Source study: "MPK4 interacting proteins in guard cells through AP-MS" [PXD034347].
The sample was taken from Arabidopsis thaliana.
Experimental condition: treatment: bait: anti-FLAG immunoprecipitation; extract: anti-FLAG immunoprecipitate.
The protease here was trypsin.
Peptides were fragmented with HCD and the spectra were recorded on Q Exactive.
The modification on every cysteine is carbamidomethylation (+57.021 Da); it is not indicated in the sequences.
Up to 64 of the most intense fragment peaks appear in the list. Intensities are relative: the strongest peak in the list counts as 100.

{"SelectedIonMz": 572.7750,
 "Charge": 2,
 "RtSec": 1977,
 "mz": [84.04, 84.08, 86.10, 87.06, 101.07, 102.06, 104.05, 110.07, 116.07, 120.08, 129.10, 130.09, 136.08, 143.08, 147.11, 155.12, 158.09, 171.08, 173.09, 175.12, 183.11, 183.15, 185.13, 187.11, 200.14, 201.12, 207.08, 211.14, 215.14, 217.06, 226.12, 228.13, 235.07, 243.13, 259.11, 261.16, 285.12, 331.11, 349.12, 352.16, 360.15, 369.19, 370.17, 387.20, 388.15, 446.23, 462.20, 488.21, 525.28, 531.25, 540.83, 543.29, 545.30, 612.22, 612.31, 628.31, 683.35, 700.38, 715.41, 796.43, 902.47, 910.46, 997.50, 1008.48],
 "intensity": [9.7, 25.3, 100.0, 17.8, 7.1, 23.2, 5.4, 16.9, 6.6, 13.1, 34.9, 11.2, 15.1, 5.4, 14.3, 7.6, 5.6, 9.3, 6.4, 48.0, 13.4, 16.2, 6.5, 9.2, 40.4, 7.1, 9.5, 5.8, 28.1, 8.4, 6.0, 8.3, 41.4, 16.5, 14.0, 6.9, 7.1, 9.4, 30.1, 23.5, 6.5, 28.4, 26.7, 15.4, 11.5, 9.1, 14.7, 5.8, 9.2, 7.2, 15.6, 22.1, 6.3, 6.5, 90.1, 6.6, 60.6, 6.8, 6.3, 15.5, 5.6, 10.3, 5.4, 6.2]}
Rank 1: no peptide assigned
Observed mass: 1143.535 Da